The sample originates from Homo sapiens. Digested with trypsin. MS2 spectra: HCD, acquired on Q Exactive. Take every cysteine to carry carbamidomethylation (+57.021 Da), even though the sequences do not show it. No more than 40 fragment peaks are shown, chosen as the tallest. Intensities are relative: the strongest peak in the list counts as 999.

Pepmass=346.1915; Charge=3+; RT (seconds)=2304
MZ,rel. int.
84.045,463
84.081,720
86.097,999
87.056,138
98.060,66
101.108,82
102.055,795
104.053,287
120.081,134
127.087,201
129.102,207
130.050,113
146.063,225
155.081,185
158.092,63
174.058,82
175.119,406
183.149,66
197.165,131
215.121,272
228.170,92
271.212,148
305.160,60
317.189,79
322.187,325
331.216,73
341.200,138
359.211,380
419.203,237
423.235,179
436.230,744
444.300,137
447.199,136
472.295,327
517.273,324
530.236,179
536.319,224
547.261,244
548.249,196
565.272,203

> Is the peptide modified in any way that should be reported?
The answer is no.

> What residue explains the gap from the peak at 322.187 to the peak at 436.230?
Measured gap 114.043 versus residue mass 114.043: a match to asparagine (N).

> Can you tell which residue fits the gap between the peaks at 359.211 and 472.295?
Gap of 113.084 observed, consistent with residue mass 113.084 for leucine or isoleucine (L/I).

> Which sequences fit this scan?
* KVMLENFR (99%)

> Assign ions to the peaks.
86.10  immonium L/I
102.06  immonium E
436.23  y3+
84.08  immonium K-NH3
84.05  immonium E-H2O
175.12  y1+
359.21  b3+
472.30  b4+
322.19  y2+
104.05  immonium M
547.26  y4-H2O+
419.20  y3-NH3+
565.27  y4+
548.25  y4-NH3+
341.20  b3-H2O+
87.06  immonium N
444.30  a4+
120.08  immonium F
228.17  b2+
101.11  a1+
331.22  a3+
158.09  y1-NH3+
305.16  y2-NH3+

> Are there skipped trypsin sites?
Uncut after K1; total 1.

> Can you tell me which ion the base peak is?
The peak at m/z 86.097 belongs to immonium L/I, i.e. the immonium ion of leucine or isoleucine.

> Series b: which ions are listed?
b2, b3 and b4.

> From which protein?
Zinc finger protein 738 (ZNF738, Q8NE65), residues 62 to 69.